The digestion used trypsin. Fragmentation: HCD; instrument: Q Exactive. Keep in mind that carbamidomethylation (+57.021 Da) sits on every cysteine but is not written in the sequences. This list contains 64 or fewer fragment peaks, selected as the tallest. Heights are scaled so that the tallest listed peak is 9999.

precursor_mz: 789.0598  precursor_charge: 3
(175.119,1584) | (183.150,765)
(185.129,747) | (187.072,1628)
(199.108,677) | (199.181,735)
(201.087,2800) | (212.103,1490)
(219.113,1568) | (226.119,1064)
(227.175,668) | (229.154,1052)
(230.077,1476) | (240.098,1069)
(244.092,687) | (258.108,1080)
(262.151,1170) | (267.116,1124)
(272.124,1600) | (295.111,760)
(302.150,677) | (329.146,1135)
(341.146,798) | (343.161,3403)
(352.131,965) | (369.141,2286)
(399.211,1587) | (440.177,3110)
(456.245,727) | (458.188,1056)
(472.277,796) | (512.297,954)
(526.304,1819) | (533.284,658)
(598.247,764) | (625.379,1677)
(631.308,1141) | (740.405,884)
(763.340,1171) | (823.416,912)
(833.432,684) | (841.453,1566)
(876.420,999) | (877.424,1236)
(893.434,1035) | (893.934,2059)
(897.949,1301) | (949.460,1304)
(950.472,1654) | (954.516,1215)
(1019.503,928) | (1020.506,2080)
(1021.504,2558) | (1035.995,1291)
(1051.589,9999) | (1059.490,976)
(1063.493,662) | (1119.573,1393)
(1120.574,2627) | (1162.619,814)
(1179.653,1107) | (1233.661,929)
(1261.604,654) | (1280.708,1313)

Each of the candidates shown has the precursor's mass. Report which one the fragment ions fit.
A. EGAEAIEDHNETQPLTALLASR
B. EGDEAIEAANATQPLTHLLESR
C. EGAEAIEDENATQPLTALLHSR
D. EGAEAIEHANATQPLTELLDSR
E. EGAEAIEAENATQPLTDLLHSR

Choice E, EGAEAIEAENATQPLTDLLHSR. The b and y ions that match come to 8 for A, 4 for B, 10 for C, 7 for D and 16 for E.

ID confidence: confident, 99%
Fragment matches:
175.119,y(1)
185.129,internal AI
187.072,b(2)
199.181,internal LL-CO
201.087,internal AE
226.119,internal QP
227.175,internal LL
240.098,b(3)-H2O
244.092,internal EN
258.108,b(3)
262.151,y(2)
272.124,internal AEA
329.146,internal GAEA
369.141,b(4)-H2O
399.211,y(3)
440.177,b(5)-H2O
458.188,b(5)
512.297,y(4)
526.304,y(9)++
625.379,y(5)
740.405,y(6)
833.432,y(15)++
841.453,y(7)
897.949,y(16)++
1051.589,y(9)
1162.619,y(10)-NH3
1179.653,y(10)
1280.708,y(11)